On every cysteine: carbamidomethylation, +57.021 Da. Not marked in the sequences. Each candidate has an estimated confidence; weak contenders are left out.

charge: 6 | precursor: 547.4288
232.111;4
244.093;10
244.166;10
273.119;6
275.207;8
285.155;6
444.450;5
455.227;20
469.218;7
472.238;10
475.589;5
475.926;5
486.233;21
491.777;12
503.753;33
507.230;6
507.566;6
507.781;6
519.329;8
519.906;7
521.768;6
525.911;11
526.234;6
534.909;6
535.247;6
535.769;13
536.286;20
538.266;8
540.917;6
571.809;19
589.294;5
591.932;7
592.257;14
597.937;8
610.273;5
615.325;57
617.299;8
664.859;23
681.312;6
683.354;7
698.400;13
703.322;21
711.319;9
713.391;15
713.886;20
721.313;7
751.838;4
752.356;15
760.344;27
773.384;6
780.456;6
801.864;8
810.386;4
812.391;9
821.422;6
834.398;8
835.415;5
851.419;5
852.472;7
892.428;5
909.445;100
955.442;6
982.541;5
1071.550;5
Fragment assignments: 273.119 is int(TNG); 275.207 is y2; 469.218 is b13 3+; 486.233 is b9 2+; 507.230 is b14 3+; 507.566 is b14 3+ M+1; 507.781 is y8 2+; 519.329 is y4; 535.769 is b10 2+; 536.286 is y9 2+; 540.917 is b15 3+; 571.809 is y10 2+; 597.937 is b17 3+; 615.325 is y11 2+; 617.299 is b11 2+; 664.859 is y12 2+; 703.322 is b13 2+; 721.313 is b7; 751.838 is b14-NH3 2+; 760.344 is b14 2+; 773.384 is y14 2+; 801.864 is b15-H2O 2+; 834.398 is b8
First choice: AGNHGFHIHVYGDNTNGCVSAGPHFNPFKK (firm, 99%)
Mods: only the fixed ones | Explained intensity: 40% | Backbone bonds with an ion: 17 of 29 | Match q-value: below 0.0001 | From protein: Superoxide dismutase [Cu-Zn] (NEMVEDRAFT_v1g165732, A7S2P2) | Organism: Nematostella vectensis | Neutral mass: 3278.529 Da | Order not fixed by the main ion series: A1-H7, G12-D13, P23-N26, P27-F28

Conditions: Derived from Nematostella vectensis. Cleaved with trypsin. Instrument: Q Exactive (fragmentation by HCD).